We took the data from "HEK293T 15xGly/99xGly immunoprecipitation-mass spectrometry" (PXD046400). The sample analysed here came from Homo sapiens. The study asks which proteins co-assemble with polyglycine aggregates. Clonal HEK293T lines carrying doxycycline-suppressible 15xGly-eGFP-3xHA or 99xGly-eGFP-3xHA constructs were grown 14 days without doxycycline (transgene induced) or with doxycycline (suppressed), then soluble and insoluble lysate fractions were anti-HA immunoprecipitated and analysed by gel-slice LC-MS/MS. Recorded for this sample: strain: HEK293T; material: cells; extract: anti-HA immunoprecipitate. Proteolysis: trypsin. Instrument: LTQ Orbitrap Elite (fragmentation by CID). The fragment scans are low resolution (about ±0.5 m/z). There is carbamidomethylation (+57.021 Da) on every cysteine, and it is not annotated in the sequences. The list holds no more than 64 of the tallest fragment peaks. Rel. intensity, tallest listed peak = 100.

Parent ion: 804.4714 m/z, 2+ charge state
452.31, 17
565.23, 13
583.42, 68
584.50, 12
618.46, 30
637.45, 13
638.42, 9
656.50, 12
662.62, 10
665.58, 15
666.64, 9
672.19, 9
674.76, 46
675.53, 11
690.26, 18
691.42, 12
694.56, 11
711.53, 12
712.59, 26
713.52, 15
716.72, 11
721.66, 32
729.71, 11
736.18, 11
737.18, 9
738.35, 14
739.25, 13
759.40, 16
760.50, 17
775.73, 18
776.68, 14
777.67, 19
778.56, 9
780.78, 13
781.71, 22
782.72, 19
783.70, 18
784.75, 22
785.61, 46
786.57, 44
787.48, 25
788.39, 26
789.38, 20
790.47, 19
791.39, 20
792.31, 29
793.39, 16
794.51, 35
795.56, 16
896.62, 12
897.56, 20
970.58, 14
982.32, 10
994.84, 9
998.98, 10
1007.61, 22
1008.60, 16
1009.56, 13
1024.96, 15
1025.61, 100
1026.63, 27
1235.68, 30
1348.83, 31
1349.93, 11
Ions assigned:
| m/z | ion |
|---|---|
| 452.31 | b5-H2O |
| 583.42 | y5 or b6 |
| 694.56 | b7-H2O or y6-NH3 |
| 711.53 | y6 |
| 712.59 | b7 |
| 713.52 | b7+i |
| 896.62 | y8 |
| 897.56 | b9 |
| 1007.61 | b10-H2O or y9-H2O |
| 1025.61 | y9 |
| 1026.63 | y9+i |
| 1235.68 | b12 |
| 1348.83 | b13 |
| 1349.93 | b13+i |
Sequence: IIAATIENAQPILQI
Estimated probability: 0.99
Calculated mass: 1606.9294 Da; Backbone bonds with an ion: 5 of 14; Species: Homo sapiens; Stretches of unproven order: I1-I6, N8-A9, Q10-I12, Q14-I15